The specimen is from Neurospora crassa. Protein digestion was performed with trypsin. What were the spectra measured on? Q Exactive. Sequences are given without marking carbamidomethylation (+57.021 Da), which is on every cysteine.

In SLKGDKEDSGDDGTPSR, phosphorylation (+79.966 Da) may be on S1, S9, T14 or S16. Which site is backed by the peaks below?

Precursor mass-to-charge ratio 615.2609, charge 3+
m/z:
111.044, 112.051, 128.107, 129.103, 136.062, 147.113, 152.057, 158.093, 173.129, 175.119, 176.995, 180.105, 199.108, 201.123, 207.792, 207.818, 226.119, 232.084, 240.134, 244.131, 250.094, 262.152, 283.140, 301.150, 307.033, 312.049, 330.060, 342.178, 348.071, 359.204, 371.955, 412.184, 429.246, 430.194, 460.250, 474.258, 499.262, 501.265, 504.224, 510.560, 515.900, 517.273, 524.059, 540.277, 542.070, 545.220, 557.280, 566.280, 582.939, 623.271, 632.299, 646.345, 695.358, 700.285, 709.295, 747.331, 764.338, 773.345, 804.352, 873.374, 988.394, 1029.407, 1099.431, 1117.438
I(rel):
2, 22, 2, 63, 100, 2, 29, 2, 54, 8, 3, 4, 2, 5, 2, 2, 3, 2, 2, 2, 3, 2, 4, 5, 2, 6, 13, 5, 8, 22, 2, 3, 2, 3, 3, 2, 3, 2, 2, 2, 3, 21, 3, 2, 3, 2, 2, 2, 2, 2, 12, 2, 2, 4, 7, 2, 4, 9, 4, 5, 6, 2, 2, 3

The peptide is SLKGDKEDS(ph)GDDGTPSR; the site is S9. A modification at S9 accounts for y5 at 517.273, y6 at 632.299 and y8 at 804.352, whereas one at T14 does not. The modification must be on S9, not on S16, to fit y3 at 359.204, y5 at 517.273 and y6 at 632.299. Checked against b2 at 201.123 and b5 at 501.265: S9 fits, no fit for S1.

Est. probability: 99%
Peak identities: y1-NH3 at 158.09, a2 at 173.13, y1 at 175.12, y3 2+ at 180.11, b2 at 201.12, y2 at 262.15, int KGD at 301.15, y3-NH3 at 342.18, y3 at 359.20, int KGDK at 429.25, int GDKE at 430.19, y4 at 460.25, y5-H2O at 499.26, b5 at 501.27, y5 at 517.27, y12-H3PO4 2+ at 623.27, y6 at 632.30, y14-H3PO4 2+ at 709.30, y7 at 747.33, y15-H3PO4 2+ at 773.35, y8 at 804.35, y9-H3PO4 at 873.37, y10-H3PO4 at 988.39, y11-H3PO4 at 1117.44